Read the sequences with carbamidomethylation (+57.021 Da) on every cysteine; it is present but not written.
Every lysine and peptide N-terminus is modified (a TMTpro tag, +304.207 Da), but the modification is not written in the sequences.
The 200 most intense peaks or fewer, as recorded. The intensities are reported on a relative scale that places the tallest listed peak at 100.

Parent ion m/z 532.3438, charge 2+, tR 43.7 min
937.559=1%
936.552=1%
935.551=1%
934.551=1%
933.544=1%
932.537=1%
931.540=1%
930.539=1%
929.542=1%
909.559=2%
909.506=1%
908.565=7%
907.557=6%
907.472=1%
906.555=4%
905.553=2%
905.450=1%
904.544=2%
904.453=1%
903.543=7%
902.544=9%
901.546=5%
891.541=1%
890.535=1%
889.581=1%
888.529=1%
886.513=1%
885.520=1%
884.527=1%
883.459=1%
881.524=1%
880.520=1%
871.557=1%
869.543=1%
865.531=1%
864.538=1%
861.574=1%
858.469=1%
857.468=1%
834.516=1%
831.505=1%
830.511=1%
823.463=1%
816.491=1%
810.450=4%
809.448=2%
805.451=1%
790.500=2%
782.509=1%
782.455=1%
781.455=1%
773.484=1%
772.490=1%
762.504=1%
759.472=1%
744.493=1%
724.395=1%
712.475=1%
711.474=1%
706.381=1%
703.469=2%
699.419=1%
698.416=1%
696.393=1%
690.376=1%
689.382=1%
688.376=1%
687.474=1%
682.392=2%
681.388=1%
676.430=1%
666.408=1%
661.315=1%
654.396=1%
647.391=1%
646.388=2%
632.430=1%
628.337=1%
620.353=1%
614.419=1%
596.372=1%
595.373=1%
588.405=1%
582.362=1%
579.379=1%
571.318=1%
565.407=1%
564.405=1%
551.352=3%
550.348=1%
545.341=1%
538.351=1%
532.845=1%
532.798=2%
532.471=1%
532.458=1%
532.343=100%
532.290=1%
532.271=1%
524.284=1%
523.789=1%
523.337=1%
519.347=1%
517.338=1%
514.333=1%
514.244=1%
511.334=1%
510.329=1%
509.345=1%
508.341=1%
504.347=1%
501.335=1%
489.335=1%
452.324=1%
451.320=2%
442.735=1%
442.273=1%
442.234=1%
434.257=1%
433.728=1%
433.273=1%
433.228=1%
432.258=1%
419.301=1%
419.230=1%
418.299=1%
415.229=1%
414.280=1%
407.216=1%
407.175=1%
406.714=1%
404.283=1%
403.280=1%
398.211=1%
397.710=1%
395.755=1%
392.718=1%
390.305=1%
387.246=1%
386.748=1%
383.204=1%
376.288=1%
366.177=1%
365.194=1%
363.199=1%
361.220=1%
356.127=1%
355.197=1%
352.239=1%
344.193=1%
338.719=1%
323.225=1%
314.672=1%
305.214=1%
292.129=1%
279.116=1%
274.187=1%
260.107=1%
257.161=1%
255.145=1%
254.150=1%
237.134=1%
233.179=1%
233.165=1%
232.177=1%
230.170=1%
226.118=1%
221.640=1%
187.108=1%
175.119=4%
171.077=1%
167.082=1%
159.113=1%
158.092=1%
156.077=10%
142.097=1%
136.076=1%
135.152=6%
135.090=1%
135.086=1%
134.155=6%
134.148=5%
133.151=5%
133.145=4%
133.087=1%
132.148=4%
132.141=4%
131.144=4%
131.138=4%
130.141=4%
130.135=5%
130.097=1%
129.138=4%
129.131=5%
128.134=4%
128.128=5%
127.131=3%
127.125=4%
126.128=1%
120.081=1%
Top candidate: LTLASVR [0.99]
Error: +0.8 ppm; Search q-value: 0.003; From protein: Neurexin-1 (Nrxn1, Q9CS84); Position in protein: 169-175; Organism: Mus musculus
Peak assignments:
| m/z | ion |
|---|---|
| 126.128 | reporter |
| 127.125 | reporter |
| 127.131 | reporter |
| 128.128 | reporter |
| 128.134 | reporter |
| 129.131 | reporter |
| 129.138 | reporter |
| 130.135 | reporter |
| 130.141 | reporter |
| 131.138 | reporter |
| 131.144 | reporter |
| 132.141 | reporter |
| 132.148 | reporter |
| 133.145 | reporter |
| 133.151 | reporter |
| 134.148 | reporter |
| 134.155 | reporter |
| 135.152 | reporter |
| 158.092 | y1-NH3 |
| 175.119 | y1 |
| 257.161 | y2-NH3 |
| 274.187 | y2 |
| 305.214 | tag ion |
| 344.193 | y3-NH3 |
| 361.220 | y3 |
| 390.305 | a1 |
| 415.229 | y4-NH3 |
| 418.299 | b1 |
| 419.301 | b1 isotope |
| 432.258 | y4 |
| 501.335 | b2-H2O |
| 519.347 | b2 |
| 523.337 | precursor-H2O²⁺ |
| 532.343 | precursor²⁺ |
| 545.341 | y5 |
| 614.419 | b3-H2O |
| 632.430 | b3 |
| 646.388 | y6 |
| 647.391 | y6 isotope |
| 703.469 | b4 |
| 762.504 | a5 |
| 772.490 | b5-H2O |
| 790.500 | b5 |
| 871.557 | b6-H2O |

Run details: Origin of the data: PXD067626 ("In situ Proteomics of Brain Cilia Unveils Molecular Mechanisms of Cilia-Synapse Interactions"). The sample originates from Mus musculus. Conditions of this sample: extract: streptavidin-enriched biotinylated proteins; fraction: fraction 9. Digestion enzyme: trypsin. Fragmentation: HCD.